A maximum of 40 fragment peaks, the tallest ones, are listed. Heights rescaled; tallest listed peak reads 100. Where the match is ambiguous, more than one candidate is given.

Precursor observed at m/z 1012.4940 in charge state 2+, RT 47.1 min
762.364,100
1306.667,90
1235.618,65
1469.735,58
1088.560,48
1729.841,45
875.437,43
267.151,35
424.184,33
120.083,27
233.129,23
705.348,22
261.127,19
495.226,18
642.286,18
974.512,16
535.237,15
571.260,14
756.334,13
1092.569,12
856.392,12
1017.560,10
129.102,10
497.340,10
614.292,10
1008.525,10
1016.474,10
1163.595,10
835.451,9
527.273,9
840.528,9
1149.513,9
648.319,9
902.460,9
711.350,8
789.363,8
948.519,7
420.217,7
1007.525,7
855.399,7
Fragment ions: 762.364: y8; 1306.667: y13; 1235.618: y12; 1469.735: y14; 1088.560: y11; 1729.841: y16; 875.437: y9; 267.151: a2; 424.184: internal PYY; 120.083: imm. F; 705.348: y7; 495.226: internal PYYA; 974.512: y10; 535.237: y5; 571.260: internal FPYY; 756.334: internal PYYAFN; 129.102: y1-H2O; 648.319: y6; 789.363: b6; 420.217: y4
Top hit: FFPYYAFNVLGGLDSEGK 99%
PTMs: none | Formula: C98H134N20O27 | Matched intensity: 76% | Protein's organism: Cucumis melo

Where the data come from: The sample comes from Cucumis melo var. momordica. The study characterises the proteome of extracellular vesicles isolated from melon phloem sap and asks how it changes in response to aphid infestation. Vesicle samples from aphid-infested and non-infested plants were analysed; each run holds two pooled samples, with two runs per condition. Recorded for this sample: material: phloem sap extracellular vesicles. The protease here was trypsin. The mass spectrometer was TripleTOF 5600.